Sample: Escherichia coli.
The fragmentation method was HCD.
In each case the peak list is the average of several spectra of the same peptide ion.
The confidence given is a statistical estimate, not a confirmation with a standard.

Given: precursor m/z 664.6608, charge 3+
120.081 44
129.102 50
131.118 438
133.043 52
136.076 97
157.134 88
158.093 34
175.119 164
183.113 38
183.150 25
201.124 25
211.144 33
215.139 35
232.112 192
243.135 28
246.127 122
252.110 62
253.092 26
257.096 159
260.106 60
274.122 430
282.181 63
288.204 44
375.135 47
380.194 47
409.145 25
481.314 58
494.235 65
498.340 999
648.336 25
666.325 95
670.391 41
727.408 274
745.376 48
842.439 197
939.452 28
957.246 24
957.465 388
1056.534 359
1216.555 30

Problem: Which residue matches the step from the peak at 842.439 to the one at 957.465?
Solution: The step is 115.026; aspartate (D) has residue mass 115.027 and matches it.

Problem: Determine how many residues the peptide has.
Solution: Its length is 17 residues.

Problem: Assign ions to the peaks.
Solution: y1+ at 175.119, y2+ at 288.204, y4+ at 498.340, y6+ at 670.391, y7+ at 727.408, y8+ at 842.439, y9+ at 957.465, y10+ at 1056.534, y11+ at 1216.555, y1-NH3+ at 158.093, y4-NH3+ at 481.314, y9-H2O+ at 939.452, b6-NH3++ at 380.194, a2+ at 201.124, internal PI-CO at 183.150, internal PI at 211.144, internal C(cam)V-CO at 232.112, internal LC(cam)-CO at 246.127, internal C(cam)V at 260.106, internal LC(cam) at 274.122, internal C(cam)VD at 375.135, immonium F at 120.081, immonium C(cam) at 133.043

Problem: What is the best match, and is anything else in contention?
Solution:
1. IDFMRLC(cam)VDDGGDPILR: 99%

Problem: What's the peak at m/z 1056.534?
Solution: Ion: y10+. m/z: 1056.534. Corresponds to the last 10 residues (VDDGGDPILR), charge 1+.

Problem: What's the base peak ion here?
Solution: Assignment for m/z 498.340: y4+, i.e. the last 4 residues (PILR), charge 1+.